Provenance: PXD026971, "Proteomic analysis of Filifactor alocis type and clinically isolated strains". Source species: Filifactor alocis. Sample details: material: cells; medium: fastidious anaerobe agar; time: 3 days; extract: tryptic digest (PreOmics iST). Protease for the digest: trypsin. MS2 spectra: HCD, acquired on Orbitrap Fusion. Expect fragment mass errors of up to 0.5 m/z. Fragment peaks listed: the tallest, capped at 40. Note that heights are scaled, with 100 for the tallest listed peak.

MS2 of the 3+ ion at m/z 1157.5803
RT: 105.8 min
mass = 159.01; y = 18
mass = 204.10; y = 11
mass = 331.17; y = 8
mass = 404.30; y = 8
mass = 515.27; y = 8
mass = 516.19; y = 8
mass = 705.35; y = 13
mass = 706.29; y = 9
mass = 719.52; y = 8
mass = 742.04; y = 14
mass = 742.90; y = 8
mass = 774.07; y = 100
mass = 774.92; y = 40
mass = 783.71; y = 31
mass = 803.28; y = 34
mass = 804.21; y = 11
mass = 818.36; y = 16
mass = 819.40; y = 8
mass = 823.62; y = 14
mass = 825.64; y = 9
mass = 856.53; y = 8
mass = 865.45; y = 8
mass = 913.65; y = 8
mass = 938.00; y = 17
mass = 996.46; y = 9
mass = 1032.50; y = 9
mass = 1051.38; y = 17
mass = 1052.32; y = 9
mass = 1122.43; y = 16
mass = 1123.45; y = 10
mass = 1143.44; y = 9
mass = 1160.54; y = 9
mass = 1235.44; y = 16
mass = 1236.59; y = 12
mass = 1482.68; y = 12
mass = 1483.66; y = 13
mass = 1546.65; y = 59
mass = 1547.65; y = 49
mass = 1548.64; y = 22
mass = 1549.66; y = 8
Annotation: {"204.10": "y2", "404.30": "y4", "705.35": "y7", "818.36": "y8", "1160.54": "y11", "1546.65": "y15", "774.07": "y15 2+", "823.62": "y16 2+", "865.45": "b7", "1051.38": "b8", "1122.43": "b9", "1235.44": "b10", "783.71": "b13 2+", "913.65": "b15 2+", "515.27": "y5-H2O", "1143.44": "y11-NH3", "516.19": "y5-NH3 or y10 2+", "159.01": "imm(W)", "819.40": "y8 isotope", "1052.32": "b8 isotope", "1123.45": "b9 isotope", "1236.59": "b10 isotope", "1547.65": "y15 isotope"}
Rank 1: KITMDEFWALNTDIFVPAAM[+15.9949]ENVLTAETVGK
Chance of being right: 90%
Formula: C156H244N36O49S2
Mass error: +1.2 ppm
Matched intensity: 66%
Protein: Glutamate dehydrogenase (gluD, D6GU59)
Residues: 284-314
Protein's organism: Filifactor alocis
Neutral mass: 3469.719 Da